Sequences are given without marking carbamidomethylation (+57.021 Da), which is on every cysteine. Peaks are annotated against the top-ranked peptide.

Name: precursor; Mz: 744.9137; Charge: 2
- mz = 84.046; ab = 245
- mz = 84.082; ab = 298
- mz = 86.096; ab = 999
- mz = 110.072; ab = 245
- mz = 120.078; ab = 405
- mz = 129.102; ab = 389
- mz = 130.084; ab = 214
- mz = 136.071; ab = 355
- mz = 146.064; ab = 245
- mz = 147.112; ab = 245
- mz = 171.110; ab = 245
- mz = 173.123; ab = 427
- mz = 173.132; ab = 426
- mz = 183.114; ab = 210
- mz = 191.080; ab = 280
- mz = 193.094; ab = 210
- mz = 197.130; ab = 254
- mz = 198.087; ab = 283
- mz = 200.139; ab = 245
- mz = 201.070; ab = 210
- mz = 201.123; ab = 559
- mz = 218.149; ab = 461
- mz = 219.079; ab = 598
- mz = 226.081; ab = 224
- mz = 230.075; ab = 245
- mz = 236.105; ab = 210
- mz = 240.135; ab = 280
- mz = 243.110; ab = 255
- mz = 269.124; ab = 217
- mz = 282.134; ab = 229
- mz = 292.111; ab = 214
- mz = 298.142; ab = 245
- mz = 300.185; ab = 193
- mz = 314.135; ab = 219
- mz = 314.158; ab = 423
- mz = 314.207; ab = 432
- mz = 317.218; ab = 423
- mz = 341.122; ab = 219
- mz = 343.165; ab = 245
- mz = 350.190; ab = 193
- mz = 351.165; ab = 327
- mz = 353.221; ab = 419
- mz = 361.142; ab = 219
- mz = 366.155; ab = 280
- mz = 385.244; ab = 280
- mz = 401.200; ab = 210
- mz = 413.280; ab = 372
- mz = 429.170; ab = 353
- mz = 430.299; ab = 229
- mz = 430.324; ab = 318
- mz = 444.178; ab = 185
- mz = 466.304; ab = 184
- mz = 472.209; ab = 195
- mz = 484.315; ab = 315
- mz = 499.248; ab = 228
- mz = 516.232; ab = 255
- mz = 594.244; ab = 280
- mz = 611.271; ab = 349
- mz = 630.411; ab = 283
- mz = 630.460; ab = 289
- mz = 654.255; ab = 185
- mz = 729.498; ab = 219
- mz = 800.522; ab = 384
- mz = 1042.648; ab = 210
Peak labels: 84.046 imm(Q-NH3); 84.082 imm(K-NH3); 86.096 imm(L/I); 129.102 y1-H2O; 130.084 y1-NH3; 147.112 y1; 191.080 a2; 200.139 y2-H2O; 201.070 b2-H2O; 201.123 y2-NH3; 218.149 y2; 219.079 b2; 300.185 y3-NH3; 314.158 b3-H2O; 314.207 internal SIL; 317.218 y3; 343.165 internal LDN; 413.280 y4-NH3; 429.170 internal DNQA; 430.299 y4; 630.411 y6; 800.522 y8
Proposed peptide: M[+15.9949]ALDNQAVSILVAK
Estimated confidence: 0.50
Lower-ranked matches: MSLDNQAVSILVAK, 0.35
Different peptides fit this precursor.
Measured neutral mass: 1487.813 Da

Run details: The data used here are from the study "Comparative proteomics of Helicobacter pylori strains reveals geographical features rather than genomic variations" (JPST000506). Sample details: organism: Helicobacter pylori. The digestion used trypsin.